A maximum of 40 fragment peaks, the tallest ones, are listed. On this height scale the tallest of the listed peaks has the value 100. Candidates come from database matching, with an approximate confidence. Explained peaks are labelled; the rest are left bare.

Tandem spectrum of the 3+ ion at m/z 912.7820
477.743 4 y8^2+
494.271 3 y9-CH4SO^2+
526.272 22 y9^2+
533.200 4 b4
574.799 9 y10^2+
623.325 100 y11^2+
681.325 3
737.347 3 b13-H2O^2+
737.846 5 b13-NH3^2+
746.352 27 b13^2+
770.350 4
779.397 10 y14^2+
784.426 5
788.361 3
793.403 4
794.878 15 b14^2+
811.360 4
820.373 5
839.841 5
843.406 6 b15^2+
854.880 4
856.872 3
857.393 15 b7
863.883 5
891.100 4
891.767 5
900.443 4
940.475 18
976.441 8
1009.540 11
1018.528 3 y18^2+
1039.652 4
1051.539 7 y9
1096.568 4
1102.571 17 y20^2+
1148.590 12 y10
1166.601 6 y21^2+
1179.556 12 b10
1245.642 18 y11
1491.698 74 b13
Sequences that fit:
1. M[Oxidation]EQQPARPPQPSQPPPPPPPM[Oxidation]PFR - good
Modified residues: oxidation on M1 and oxidation on M21
Elemental formula: C122H186N34O34S2
Calculated mass: 2735.3312 Da
Precursor mass error: -2.6 ppm
Bonds covered: 9 of 23
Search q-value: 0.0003
Organism: Mus musculus
Measured neutral mass: 2735.324 Da
Residues the ladder does not order: M1-Q3, P5-A6, P8-Q10, P11-Q13, P17-R24

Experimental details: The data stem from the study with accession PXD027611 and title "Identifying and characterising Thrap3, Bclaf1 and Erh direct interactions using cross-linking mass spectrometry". Species sampled: Mus musculus. Sample conditions: strain: mouse embryonic stem cells; material: nuclear extract; treatment: DSSO cross-linking; extract: anti-ARID1A immunoprecipitation, high-pH reversed-phase fractionated. Enzyme: trypsin. Acquired on Orbitrap Fusion Lumos with CID.